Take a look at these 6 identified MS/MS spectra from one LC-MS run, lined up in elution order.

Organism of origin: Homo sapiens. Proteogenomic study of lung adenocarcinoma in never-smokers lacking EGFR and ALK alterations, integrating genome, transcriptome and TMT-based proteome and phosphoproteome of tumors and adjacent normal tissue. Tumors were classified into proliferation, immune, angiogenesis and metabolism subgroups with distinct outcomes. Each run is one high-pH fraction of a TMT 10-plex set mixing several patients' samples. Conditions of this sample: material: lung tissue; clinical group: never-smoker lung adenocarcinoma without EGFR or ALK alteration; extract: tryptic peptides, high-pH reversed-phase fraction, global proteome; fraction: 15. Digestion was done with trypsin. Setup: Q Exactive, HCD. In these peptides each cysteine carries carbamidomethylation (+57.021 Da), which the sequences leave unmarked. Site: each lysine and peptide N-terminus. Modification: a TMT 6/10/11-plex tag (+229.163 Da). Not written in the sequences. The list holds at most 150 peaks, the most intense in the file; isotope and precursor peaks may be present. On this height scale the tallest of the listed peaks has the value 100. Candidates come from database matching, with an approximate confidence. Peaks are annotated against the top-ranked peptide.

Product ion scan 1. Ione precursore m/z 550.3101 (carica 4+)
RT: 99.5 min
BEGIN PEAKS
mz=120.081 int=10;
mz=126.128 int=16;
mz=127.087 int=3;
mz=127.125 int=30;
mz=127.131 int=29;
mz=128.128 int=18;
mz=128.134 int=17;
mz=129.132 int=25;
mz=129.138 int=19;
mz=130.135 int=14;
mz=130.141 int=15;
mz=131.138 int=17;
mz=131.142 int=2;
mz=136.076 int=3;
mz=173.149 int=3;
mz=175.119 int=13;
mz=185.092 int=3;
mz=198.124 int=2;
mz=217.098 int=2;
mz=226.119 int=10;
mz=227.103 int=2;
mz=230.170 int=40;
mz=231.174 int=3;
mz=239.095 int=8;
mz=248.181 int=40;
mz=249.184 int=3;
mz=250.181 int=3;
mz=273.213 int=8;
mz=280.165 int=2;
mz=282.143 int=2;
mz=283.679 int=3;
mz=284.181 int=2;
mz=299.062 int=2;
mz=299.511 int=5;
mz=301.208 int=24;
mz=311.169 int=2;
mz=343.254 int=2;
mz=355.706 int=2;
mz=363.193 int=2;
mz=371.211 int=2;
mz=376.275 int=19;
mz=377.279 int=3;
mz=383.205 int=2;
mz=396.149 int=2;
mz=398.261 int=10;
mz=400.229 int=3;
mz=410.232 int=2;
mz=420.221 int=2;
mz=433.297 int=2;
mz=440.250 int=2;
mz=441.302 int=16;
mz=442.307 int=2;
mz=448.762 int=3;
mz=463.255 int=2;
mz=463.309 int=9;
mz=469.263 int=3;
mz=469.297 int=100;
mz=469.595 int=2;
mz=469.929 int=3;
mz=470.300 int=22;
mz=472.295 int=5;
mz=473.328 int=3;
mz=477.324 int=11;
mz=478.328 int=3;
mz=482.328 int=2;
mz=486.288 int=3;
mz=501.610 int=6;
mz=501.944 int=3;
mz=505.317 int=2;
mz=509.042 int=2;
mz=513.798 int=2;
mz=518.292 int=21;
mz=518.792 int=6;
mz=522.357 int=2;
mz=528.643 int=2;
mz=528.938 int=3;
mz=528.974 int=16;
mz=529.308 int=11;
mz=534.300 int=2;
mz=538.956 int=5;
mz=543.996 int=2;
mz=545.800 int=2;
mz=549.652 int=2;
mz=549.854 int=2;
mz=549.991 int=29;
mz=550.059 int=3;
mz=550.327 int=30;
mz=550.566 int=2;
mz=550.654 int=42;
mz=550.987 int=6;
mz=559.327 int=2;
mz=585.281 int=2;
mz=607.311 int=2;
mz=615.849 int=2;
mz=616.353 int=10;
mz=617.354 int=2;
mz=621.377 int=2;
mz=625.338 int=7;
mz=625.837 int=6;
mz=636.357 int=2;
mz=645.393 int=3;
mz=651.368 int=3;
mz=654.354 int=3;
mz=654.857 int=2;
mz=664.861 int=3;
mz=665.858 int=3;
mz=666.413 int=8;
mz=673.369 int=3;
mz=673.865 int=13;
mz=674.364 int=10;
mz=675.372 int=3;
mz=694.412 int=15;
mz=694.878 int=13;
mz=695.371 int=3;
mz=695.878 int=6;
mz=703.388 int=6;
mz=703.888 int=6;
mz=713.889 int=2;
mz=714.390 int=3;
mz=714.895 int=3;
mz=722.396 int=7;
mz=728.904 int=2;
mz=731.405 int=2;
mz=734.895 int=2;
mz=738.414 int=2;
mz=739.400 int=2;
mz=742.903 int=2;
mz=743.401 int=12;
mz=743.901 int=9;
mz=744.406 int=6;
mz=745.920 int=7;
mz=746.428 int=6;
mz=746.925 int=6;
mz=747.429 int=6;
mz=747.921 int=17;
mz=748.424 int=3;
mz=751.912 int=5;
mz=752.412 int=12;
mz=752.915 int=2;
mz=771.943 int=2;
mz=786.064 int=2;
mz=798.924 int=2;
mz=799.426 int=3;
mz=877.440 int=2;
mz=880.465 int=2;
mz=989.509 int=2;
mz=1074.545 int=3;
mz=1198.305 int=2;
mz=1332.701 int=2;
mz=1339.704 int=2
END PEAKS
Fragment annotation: 175.12 [y1 +R], 400.23 [y3 +PQ], 448.76 [y7(2+)], 299.51 [y7(3+)], 703.39 [y12(2+)], 469.26 [y12(3+)], 751.91 [y13(2+) +P], 501.61 [y13(3+)], 301.21 [b1 +A], 398.26 [b2 +P], 469.30 [b3 +A], 694.41 [b5 +PQ], 728.90 [b12(2+)], 383.21 [y3-NH3], 636.36 [y5-NH3], 440.25 [y7-NH3(2+)], 545.80 [y9-H2O(2+)], 694.88 [y12-NH3(2+)], 742.90 [y13-H2O(2+)], 743.40 [y13-NH3(2+)], 273.21 [a1], 441.30 [a3], 666.41 [a5], 282.14 [PPS internal], 420.22 [PQPP internal], 607.31 [PPSLPD internal], 230.17 [tag ion], 126.13 [reporter], 127.13 [reporter], 127.13 [reporter], 128.13 [reporter], 128.13 [reporter], 129.13 [reporter], 129.14 [reporter], 130.14 [reporter], 130.14 [reporter], 131.14 [reporter], 131.14 [reporter], 231.17 [tag ion M+1], 442.31 [a3 M+1], 469.60 [y12(3+) M+1], 469.93 [y12(3+) M+2], 470.30 [b3 M+1], 501.94 [y13(3+) M+1], 703.89 [y12(2+) M+1], 743.90 [y13-NH3(2+) M+1], 744.41 [y13-NH3(2+) M+2], 752.41 [y13(2+) M+1], 752.92 [y13(2+) M+2]
Peptide call: APAPQPPSLPDRSPRPQR picked at isotope +2
Chance of being right: 0.99
Molecular formula: C93[13C]4H159N30[15N]O27; Intensity explained: 52%; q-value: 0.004; Protein's organism: Homo sapiens

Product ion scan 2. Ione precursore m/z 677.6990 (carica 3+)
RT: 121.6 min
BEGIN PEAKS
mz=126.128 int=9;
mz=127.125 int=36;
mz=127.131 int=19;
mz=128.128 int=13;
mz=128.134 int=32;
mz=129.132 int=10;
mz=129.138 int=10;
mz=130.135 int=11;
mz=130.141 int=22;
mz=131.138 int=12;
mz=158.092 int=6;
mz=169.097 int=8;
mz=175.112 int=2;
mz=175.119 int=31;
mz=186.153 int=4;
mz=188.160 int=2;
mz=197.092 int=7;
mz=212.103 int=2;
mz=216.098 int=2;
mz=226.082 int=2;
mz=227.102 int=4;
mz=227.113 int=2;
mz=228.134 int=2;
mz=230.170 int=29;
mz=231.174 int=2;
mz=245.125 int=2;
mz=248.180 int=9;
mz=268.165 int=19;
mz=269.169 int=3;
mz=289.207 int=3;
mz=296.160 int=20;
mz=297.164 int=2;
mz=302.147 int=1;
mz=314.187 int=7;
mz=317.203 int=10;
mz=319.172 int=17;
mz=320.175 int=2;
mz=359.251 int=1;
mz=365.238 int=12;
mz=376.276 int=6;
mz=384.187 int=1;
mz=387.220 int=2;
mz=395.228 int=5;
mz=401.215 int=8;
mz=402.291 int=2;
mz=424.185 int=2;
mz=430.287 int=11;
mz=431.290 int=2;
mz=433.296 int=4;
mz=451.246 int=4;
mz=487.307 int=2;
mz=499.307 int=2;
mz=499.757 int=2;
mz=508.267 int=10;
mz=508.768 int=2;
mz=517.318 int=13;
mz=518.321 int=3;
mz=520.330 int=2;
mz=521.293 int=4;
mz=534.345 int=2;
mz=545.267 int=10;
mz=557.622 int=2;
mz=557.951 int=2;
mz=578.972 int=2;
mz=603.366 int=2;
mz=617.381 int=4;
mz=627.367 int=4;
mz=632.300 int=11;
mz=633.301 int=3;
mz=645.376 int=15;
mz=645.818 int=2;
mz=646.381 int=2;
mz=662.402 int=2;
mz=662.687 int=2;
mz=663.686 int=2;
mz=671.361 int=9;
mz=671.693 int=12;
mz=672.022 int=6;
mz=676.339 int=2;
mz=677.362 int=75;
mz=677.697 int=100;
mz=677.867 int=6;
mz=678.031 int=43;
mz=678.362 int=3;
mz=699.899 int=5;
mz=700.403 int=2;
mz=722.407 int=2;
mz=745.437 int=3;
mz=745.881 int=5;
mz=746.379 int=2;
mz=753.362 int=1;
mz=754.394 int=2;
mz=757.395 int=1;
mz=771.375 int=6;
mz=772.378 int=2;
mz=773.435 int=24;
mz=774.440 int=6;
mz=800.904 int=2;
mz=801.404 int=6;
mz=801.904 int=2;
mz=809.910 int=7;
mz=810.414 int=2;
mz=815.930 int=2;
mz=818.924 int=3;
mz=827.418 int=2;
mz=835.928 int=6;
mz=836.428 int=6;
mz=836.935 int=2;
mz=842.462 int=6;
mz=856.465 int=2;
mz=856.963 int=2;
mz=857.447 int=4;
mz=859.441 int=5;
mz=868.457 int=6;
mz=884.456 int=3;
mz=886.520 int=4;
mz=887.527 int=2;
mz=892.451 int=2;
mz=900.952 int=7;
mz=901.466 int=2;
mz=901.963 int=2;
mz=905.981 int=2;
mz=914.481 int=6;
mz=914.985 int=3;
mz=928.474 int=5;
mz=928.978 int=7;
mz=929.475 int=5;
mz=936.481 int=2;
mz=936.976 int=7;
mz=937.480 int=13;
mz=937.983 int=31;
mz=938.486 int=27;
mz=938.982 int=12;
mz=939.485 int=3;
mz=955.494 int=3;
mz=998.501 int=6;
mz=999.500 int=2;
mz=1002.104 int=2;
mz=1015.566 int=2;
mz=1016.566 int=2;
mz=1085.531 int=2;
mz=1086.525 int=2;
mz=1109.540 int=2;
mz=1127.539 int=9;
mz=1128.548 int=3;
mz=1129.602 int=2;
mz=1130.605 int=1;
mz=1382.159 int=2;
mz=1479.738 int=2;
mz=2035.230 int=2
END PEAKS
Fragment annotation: 175.12 [y1 +R], 319.17 [y3 +GS], 545.27 [y5 +PE], 632.30 [y6 +S], 451.25 [y8(2+) +IR], 508.27 [y9(2+) +N], 757.40 [y13(2+)], 800.90 [y14(2+) +S], 857.45 [y15(2+) +L], 317.20 [b1 +S], 430.29 [b2 +L], 517.32 [b3 +S], 645.38 [b4 +Q], 773.44 [b5 +Q], 886.52 [b6 +I], 1015.57 [b7 +E], 1129.60 [b8 +N], 699.90 [b10(2+) +IR], 856.47 [b13(2+) +SPE], 158.09 [y1-NH3], 245.13 [y2-NH3], 302.15 [y3-NH3], 216.10 [y4-NH3(2+)], 771.38 [y7-NH3], 884.46 [y8-NH3], 998.50 [y9-NH3], 499.76 [y9-NH3(2+)], 1127.54 [y10-NH3], 499.31 [b3-H2O], 627.37 [b4-H2O], 289.21 [a1], 402.29 [a2], 617.38 [a4], 745.44 [a5], 671.36 [p-H2O(3+)], 677.36 [p(3+)], 227.10 [PE internal], 228.13 [NI internal], 230.17 [tag ion], 126.13 [reporter], 127.13 [reporter], 127.13 [reporter], 128.13 [reporter], 128.13 [reporter], 129.13 [reporter], 129.14 [reporter], 130.14 [reporter], 130.14 [reporter], 131.14 [reporter], 231.17 [tag ion M+1], 320.18 [y3 M+1], 431.29 [b2 M+1], 508.77 [y9(2+) M+1], 518.32 [b3 M+1], 633.30 [y6 M+1], 646.38 [b4 M+1], 671.69 [p-H2O(3+) M+1], 672.02 [p-H2O(3+) M+2], 677.70 [p(3+) M+1], 678.03 [p(3+) M+2], 678.36 [p(3+) M+3], 700.40 [b10(2+) M+1], 772.38 [y7-NH3 M+1], 774.44 [b5 M+1], 801.40 [y14(2+) M+1], 801.90 [y14(2+) M+2], 856.96 [b13(2+) M+1], 887.53 [b6 M+1], 999.50 [y9-NH3 M+1], 1016.57 [b7 M+1], 1128.55 [y10-NH3 M+1], 1130.61 [b8 M+1]
Peptide call: SLSQQIENIRSPEGSR picked at isotope +1
Chance of being right: 0.99
Molecular formula: C81[13C]4H145N26[15N]O30; Intensity explained: 67%; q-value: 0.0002; Protein's organism: Homo sapiens

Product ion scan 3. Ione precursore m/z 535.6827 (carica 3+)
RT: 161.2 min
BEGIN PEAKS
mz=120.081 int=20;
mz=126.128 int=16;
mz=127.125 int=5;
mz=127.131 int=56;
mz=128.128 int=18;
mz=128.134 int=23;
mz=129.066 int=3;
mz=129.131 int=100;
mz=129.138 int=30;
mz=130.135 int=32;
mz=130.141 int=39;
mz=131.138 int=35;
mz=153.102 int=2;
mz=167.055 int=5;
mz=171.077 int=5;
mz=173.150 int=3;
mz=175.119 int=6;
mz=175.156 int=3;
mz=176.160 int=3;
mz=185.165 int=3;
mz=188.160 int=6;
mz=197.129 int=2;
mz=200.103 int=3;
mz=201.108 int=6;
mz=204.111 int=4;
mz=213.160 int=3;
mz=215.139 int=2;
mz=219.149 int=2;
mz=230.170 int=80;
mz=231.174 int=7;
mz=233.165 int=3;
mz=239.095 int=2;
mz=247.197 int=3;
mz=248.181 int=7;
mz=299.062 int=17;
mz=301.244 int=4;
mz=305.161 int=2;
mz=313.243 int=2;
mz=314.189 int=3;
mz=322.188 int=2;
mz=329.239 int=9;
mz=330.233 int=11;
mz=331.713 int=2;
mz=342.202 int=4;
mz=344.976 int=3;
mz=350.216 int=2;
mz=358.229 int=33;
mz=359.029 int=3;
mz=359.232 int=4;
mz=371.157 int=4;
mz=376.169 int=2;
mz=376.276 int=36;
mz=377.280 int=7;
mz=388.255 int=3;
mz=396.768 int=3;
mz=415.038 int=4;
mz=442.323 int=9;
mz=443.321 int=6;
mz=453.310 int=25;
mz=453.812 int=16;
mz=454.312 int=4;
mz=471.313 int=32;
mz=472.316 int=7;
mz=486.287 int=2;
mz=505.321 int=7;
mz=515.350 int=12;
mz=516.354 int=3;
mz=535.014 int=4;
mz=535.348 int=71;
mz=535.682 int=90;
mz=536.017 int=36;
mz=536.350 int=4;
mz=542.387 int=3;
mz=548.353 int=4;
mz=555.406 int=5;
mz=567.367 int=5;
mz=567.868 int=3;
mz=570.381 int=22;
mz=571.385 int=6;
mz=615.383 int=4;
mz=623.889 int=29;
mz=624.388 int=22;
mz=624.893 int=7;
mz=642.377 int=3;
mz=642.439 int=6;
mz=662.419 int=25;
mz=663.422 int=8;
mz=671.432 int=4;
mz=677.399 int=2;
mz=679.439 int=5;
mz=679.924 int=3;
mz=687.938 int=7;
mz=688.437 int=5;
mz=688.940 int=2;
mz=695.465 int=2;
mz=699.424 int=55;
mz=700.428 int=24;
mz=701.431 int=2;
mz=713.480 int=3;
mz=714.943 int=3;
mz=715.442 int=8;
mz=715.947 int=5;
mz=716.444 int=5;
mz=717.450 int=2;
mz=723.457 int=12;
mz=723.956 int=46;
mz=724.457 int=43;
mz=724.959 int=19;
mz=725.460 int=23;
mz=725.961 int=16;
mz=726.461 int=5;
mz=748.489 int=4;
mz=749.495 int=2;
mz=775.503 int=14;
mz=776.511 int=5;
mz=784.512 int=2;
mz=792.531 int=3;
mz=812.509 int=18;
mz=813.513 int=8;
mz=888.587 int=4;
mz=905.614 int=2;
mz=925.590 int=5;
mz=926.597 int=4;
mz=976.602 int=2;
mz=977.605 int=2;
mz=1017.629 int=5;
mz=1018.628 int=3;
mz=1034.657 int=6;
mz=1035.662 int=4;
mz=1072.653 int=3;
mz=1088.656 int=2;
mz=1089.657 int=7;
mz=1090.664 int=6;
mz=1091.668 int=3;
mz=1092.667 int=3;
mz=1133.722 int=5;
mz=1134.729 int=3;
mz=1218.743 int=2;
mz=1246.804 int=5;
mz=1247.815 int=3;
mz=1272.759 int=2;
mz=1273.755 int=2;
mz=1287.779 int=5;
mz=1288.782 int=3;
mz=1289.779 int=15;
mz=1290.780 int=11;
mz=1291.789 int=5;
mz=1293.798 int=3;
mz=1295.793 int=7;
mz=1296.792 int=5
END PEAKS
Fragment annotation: 376.28 [y1 +K], 679.44 [y3 +FR], 792.53 [y4 +L], 396.77 [y4(2+)], 905.61 [y5 +I], 453.31 [y5(2+)], 1034.66 [y6 +E], 1133.72 [y7 +V], 567.37 [y7(2+)], 1246.80 [y8 +L], 358.23 [b1 +Q], 471.31 [b2 +L], 570.38 [b3 +V], 699.42 [b4 +E], 812.51 [b5 +I], 925.59 [b6 +L], 1072.65 [b7 +F], 515.35 [y2-NH3], 662.42 [y3-NH3], 331.71 [y3-NH3(2+)], 775.50 [y4-NH3], 388.26 [y4-NH3(2+)], 888.59 [y5-NH3], 1017.63 [y6-NH3], 330.23 [a1], 542.39 [a3], 671.43 [a4], 784.51 [a5], 535.35 [p(3+)], 185.17 [LV-CO internal], 213.16 [LV internal], 342.20 [LVE internal], 120.08 [imm(F)], 230.17 [tag ion], 126.13 [reporter], 127.13 [reporter], 127.13 [reporter], 128.13 [reporter], 128.13 [reporter], 129.13 [reporter], 129.14 [reporter], 130.14 [reporter], 130.14 [reporter], 131.14 [reporter], 231.17 [tag ion M+1], 359.23 [b1 M+1], 377.28 [y1 M+1], 453.81 [y5(2+) M+1], 454.31 [y5(2+) M+2], 472.32 [b2 M+1], 516.35 [y2-NH3 M+1], 535.68 [p(3+) M+1], 536.02 [p(3+) M+2], 536.35 [p(3+) M+3], 567.87 [y7(2+) M+1], 571.39 [b3 M+1], 663.42 [y3-NH3 M+1], 700.43 [b4 M+1], 701.43 [b4 M+2], 776.51 [y4-NH3 M+1], 813.51 [b5 M+1], 926.60 [b6 M+1], 1018.63 [y6-NH3 M+1], 1035.66 [y6 M+1], 1134.73 [y7 M+1], 1247.82 [y8 M+1]
Peptide call: QLVEILFRK picked at isotope +1
Chance of being right: 0.99
Molecular formula: C70[13C]8H132N16[15N]2O17; Intensity explained: 68%; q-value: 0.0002; Protein's organism: Homo sapiens

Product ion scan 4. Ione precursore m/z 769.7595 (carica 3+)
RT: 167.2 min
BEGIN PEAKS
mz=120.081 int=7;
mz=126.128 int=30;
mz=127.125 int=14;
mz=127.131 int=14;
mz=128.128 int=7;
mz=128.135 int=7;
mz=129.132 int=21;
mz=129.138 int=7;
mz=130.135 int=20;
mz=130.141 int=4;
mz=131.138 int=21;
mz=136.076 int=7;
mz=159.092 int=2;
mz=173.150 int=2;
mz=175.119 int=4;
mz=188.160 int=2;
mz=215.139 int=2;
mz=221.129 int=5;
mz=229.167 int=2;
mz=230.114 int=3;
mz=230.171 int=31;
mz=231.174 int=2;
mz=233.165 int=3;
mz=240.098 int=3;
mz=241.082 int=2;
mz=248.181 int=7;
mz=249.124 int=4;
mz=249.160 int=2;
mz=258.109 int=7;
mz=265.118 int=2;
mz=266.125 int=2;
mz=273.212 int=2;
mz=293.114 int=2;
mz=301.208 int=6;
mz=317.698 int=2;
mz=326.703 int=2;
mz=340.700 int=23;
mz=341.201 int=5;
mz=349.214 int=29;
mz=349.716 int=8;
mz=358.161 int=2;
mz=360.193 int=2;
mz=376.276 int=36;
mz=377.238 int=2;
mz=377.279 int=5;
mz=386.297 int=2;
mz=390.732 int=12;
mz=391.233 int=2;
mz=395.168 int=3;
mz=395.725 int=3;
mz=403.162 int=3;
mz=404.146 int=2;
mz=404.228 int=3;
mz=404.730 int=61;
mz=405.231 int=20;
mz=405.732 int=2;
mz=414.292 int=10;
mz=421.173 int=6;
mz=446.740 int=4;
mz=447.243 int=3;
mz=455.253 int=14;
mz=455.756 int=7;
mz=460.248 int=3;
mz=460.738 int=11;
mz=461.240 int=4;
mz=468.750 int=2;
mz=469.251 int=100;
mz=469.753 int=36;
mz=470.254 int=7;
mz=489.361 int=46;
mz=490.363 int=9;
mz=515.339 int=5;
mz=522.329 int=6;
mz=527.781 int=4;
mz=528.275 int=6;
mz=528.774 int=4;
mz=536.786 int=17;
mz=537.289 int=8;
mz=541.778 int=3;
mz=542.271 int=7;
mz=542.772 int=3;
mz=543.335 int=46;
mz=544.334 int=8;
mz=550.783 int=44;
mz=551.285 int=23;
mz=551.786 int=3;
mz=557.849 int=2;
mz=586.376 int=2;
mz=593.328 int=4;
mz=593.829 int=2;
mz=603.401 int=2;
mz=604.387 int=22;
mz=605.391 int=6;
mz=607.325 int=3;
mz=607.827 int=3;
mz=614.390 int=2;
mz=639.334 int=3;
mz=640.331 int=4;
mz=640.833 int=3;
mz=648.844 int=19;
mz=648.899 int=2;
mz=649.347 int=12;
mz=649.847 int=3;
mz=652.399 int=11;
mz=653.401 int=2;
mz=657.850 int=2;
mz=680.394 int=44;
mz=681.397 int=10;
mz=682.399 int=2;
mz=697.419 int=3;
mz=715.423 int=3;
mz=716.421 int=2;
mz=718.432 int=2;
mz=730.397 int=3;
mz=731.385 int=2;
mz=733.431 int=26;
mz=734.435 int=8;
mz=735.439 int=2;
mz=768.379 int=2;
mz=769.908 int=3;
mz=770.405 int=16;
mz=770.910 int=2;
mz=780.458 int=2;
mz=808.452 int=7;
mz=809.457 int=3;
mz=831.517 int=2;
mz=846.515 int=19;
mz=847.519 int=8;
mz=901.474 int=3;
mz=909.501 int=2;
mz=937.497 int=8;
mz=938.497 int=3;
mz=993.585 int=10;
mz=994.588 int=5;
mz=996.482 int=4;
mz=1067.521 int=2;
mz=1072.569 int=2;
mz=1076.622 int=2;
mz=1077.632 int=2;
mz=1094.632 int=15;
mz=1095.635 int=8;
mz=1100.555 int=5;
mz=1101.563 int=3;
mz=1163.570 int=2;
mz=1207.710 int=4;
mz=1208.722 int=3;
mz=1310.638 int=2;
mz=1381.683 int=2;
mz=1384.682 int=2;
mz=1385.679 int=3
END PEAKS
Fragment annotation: 376.28 [y1 +K], 489.36 [y2 +L], 604.39 [y3 +D], 733.43 [y4 +E], 846.52 [y5 +L], 993.59 [y6 +F], 1094.63 [y7 +T], 1207.71 [y8 +I], 301.21 [b1 +A], 414.29 [b2 +L], 543.34 [b3 +E], 680.39 [b4 +H], 340.70 [b4(2+)], 808.45 [b5 +Q], 404.73 [b5(2+)], 937.50 [b6 +E], 469.25 [b6(2+)], 1100.56 [b7 +Y], 550.78 [b7(2+)], 607.33 [b8(2+) +I], 657.85 [b9(2+) +T], 731.39 [b10(2+) +F], 586.38 [y3-H2O], 715.42 [y4-H2O], 1076.62 [y7-H2O], 395.73 [b5-H2O(2+)], 460.25 [b6-H2O(2+)], 460.74 [b6-NH3(2+)], 541.78 [b7-H2O(2+)], 542.27 [b7-NH3(2+)], 648.84 [b9-H2O(2+)], 273.21 [a1], 386.30 [a2], 515.34 [a3], 652.40 [a4], 780.46 [a5], 909.50 [a6], 1072.57 [a7], 215.14 [IT internal], 221.13 [TF-CO internal], 230.11 [QE-CO internal], 240.10 [QE-H2O internal], 249.12 [TF internal], 258.11 [QE internal], 265.12 [EY-CO internal], 266.13 [HQ internal], 293.11 [EY internal], 358.16 [LED internal], 395.17 [EHQ internal], 403.16 [QEY-H2O internal], 421.17 [QEY internal], 120.08 [imm(F)], 136.08 [imm(Y)], 230.17 [tag ion], 126.13 [reporter], 127.13 [reporter], 127.13 [reporter], 128.13 [reporter], 128.14 [reporter], 129.13 [reporter], 129.14 [reporter], 130.14 [reporter], 130.14 [reporter], 131.14 [reporter], 231.17 [tag ion M+1], 341.20 [b4(2+) M+1], 377.28 [y1 M+1], 405.23 [b5(2+) M+1], 405.73 [b5(2+) M+2], 461.24 [b6-NH3(2+) M+1], 469.75 [b6(2+) M+1], 470.25 [b6(2+) M+2], 490.36 [y2 M+1], 542.77 [b7-NH3(2+) M+1], 544.33 [b3 M+1], 551.29 [b7(2+) M+1], 551.79 [b7(2+) M+2], 605.39 [y3 M+1], 607.83 [b8(2+) M+1], 649.35 [b9-H2O(2+) M+1], 649.85 [b9-H2O(2+) M+2], 653.40 [a4 M+1], 681.40 [b4 M+1], 682.40 [b4 M+2], 716.42 [y4-H2O M+1], 734.44 [y4 M+1], 735.44 [y4 M+2], 809.46 [b5 M+1], 847.52 [y5 M+1], 938.50 [b6 M+1], 994.59 [y6 M+1], 1077.63 [y7-H2O M+1], 1095.64 [y7 M+1], 1101.56 [b7 M+1], 1208.72 [y8 M+1]
Peptide call: ALEHQEYITFLEDLK
Chance of being right: 0.99
Molecular formula: C101[13C]8H169N21[15N]2O31; Mass error: +0.1 ppm; Intensity explained: 81%; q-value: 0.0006; Protein's organism: Homo sapiens

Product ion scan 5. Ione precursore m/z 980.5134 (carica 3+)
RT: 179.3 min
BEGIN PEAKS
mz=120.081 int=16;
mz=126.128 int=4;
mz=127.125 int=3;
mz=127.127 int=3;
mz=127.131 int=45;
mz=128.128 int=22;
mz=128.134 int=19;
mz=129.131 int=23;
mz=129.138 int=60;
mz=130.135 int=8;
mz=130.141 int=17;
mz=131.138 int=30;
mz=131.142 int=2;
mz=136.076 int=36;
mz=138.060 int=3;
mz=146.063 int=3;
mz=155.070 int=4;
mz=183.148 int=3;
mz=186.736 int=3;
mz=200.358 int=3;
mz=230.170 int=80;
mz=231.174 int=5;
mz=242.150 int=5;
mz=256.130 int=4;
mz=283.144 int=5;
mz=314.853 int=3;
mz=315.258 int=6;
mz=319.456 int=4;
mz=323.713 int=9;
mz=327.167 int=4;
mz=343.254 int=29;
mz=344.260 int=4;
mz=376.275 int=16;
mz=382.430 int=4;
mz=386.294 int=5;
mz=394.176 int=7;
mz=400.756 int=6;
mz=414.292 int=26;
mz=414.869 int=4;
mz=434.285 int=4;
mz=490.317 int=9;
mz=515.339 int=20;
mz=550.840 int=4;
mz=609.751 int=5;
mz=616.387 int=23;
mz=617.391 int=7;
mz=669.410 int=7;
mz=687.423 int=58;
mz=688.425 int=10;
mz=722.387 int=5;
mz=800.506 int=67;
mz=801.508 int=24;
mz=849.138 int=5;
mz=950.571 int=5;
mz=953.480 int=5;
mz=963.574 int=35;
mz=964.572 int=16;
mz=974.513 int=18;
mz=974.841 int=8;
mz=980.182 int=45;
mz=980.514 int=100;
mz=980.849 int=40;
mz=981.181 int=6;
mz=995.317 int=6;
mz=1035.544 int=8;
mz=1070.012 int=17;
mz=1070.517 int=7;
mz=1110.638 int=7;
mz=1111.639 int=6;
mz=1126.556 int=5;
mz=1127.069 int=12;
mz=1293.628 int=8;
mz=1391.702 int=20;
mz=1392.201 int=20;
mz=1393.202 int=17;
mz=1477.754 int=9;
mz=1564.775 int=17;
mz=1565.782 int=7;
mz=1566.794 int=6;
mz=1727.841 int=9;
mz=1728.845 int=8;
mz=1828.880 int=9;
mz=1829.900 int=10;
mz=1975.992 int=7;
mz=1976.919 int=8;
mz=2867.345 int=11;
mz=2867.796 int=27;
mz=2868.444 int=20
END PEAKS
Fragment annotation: 376.28 [y1 +K], 490.32 [y2 +N], 323.71 [y3(2+) +R], 1035.54 [y6 +EME], 1293.63 [y8 +EE], 1477.75 [y10 +AL], 1564.78 [y11 +S], 1727.84 [y12 +Y], 1828.88 [y13 +T], 1070.01 [y15(2+) +YF], 1126.56 [y16(2+) +L], 343.25 [b1 +L], 414.29 [b2 +A], 515.34 [b3 +T], 616.39 [b4 +T], 687.42 [b5 +A], 800.51 [b6 +L], 963.57 [b7 +Y], 1110.64 [b8 +F], 669.41 [b5-H2O], 315.26 [a1], 386.29 [a2], 974.51 [p-NH3(3+)], 980.18 [p(3+)], 120.08 [imm(F)], 136.08 [imm(Y)], 230.17 [tag ion], 126.13 [reporter], 127.13 [reporter], 127.13 [reporter], 127.13 [reporter], 128.13 [reporter], 128.13 [reporter], 129.13 [reporter], 129.14 [reporter], 130.14 [reporter], 130.14 [reporter], 131.14 [reporter], 131.14 [reporter], 231.17 [tag ion M+1], 344.26 [b1 M+1], 617.39 [b4 M+1], 688.43 [b5 M+1], 801.51 [b6 M+1], 964.57 [b7 M+1], 974.84 [p-NH3(3+) M+1], 980.51 [p(3+) M+1], 980.85 [p(3+) M+2], 981.18 [p(3+) M+3], 1070.52 [y15(2+) M+1], 1111.64 [b8 M+1], 1565.78 [y11 M+1], 1566.79 [y11 M+2], 1728.85 [y12 M+1]
Peptide call: LATTALYFTYSALEEEMERNK picked at isotope +1
Chance of being right: 0.99
Molecular formula: C126[13C]8H210N28[15N]2O41S; Intensity explained: 81%; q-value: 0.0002; Protein's organism: Homo sapiens

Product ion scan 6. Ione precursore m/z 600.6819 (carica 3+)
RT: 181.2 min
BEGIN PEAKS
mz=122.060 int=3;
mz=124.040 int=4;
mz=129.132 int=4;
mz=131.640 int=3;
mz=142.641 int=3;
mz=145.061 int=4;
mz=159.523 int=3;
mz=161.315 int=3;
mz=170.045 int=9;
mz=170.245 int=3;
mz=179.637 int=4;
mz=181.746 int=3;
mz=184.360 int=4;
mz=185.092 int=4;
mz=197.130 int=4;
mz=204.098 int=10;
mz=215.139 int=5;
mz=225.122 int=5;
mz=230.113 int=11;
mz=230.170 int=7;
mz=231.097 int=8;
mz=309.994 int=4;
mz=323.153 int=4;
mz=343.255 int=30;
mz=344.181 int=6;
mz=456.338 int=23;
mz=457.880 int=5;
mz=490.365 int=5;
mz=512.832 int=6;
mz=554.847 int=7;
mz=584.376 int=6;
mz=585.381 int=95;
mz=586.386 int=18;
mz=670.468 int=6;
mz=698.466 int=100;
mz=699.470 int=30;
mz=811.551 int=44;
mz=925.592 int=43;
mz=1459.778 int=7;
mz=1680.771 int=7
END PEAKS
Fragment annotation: 204.10 [y2 +NA], 343.26 [b1 +I], 456.34 [b2 +I], 585.38 [b3 +E], 698.47 [b4 +L], 811.55 [b5 +L], 925.59 [b6 +N], 670.47 [a4], 197.13 [LT-H2O internal], 215.14 [LT internal], 230.11 [TQ internal], 231.10 [TE internal], 344.18 [TEL internal], 230.17 [tag ion], 129.13 [reporter], 586.39 [b3 M+1], 699.47 [b4 M+1]
Peptide call: IIELLNVTELTQNA
Chance of being right: 0.99
Molecular formula: C77[13C]4H139N18[15N]O26; Mass error: -0.2 ppm; Intensity explained: 81%; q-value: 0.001; Protein's organism: Homo sapiens